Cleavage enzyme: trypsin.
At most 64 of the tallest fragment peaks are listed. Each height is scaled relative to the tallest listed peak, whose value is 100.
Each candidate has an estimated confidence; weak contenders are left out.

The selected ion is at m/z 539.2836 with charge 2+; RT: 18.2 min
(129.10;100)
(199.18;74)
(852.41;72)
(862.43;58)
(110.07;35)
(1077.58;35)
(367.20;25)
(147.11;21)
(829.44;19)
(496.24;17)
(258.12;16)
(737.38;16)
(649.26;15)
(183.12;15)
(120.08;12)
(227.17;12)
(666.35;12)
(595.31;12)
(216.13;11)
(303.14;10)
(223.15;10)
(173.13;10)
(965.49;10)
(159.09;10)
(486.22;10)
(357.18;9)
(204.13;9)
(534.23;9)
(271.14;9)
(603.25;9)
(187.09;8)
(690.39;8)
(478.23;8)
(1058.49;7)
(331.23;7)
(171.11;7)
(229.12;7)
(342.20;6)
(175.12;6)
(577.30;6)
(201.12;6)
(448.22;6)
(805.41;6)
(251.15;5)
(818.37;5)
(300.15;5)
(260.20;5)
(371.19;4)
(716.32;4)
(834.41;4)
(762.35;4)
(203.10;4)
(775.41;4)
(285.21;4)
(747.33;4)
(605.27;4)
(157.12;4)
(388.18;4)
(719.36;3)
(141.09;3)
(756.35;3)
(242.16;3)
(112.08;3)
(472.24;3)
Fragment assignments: 147.11 (y1 +K); 260.20 (y2 +L); 331.23 (y3 +A); 577.30 (y5 +MD); 690.39 (y6 +I); 805.41 (y7 +D); 862.43 (y8 +G); 216.13 (b2 +SK); 388.18 (b4 +GD); 747.33 (b7 +IMD); 818.37 (b8 +A); 129.10 (y1-H2O)
Top candidate: SKGDIMDALK - almost certain, 99%
Modified residues: none; Chemical formula: C45H80N12O16S; Mass error: -0.9 ppm; Explained intensity: 27%; Cleavages seen: 7 of 9; Neutral mass: 1076.553 Da
Probable second peptide in the scan: LIDAAVEYGK/2 at m/z 539.79, with 204.13 (y2); 342.20 (b3); 367.20 (y3); 496.24 (y4); 595.31 (y5); 666.35 (y6); 737.38 (y7); 852.41 (y8); 965.49 (y9)